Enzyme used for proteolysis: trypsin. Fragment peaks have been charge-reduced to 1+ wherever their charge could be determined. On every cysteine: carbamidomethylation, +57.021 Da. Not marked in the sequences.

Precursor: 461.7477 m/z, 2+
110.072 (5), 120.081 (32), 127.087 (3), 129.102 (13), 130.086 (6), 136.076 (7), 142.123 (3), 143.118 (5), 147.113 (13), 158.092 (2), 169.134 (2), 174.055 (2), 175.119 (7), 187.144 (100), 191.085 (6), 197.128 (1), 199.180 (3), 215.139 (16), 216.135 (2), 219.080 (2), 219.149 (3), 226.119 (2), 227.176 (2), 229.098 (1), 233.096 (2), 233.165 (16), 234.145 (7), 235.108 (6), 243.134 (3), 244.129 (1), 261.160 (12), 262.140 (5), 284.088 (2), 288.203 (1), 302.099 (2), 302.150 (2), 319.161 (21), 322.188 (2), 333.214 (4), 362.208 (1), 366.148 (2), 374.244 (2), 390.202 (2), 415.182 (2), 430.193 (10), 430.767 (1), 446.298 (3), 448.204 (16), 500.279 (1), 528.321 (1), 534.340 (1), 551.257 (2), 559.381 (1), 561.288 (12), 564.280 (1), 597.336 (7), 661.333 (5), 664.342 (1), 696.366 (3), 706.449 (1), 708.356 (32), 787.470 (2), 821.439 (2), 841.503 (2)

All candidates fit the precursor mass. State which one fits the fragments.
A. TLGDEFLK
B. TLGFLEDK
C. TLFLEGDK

It is C, TLFLEGDK. Matching the b and y ions to the spectrum gives 4 for A, 5 for B and 9 for C.

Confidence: high, 99%
Peak labels:
120.08 imm(F)
129.10 y1-H2O+
130.09 y1-NH3+
147.11 y1+
187.14 a2+
197.13 b2-H2O+
215.14 b2+
233.17 int. LF-CO
243.13 int. LE
244.13 y2-H2O+
261.16 int. LF
262.14 y2+
284.09 int. EGD-H2O
302.10 int. EGD
319.16 y3+
362.21 b3+
374.24 int. LFL
390.20 int. FLE
415.18 int. LEGD
430.19 y4-H2O+
448.20 y4+
561.29 y5+
708.36 y6+
821.44 y7+